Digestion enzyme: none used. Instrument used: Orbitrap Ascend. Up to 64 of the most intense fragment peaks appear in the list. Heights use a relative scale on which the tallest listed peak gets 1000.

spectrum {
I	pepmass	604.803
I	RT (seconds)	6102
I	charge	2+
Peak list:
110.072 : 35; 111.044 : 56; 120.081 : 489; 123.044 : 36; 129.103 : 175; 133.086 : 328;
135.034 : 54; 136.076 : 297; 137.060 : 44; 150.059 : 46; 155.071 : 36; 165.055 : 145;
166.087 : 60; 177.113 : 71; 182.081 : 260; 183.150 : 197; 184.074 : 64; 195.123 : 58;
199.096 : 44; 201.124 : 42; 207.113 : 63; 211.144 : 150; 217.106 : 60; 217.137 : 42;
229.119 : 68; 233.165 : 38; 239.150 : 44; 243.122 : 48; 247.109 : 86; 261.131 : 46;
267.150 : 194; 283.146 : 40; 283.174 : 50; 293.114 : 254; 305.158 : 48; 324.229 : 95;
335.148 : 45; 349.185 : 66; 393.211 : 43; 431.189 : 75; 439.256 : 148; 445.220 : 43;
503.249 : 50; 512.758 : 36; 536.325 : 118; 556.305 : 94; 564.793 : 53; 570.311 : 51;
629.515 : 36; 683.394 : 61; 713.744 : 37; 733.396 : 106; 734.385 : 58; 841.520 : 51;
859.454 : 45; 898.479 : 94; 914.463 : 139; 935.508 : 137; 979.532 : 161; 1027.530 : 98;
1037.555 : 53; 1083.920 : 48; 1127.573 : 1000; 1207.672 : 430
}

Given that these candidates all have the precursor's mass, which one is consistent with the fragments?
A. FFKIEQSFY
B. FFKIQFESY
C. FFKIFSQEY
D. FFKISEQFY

Option C: FFKIFSQEY.

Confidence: high
Ion assignments: 120.081 [F immonium], 136.076 [Y immonium], 182.081 [y1], 267.150 [a2], 293.114 [y2-H2O], 536.325 [b4], 683.394 [b5], 898.479 [b7], 914.463 [y7], 1027.530 [b8]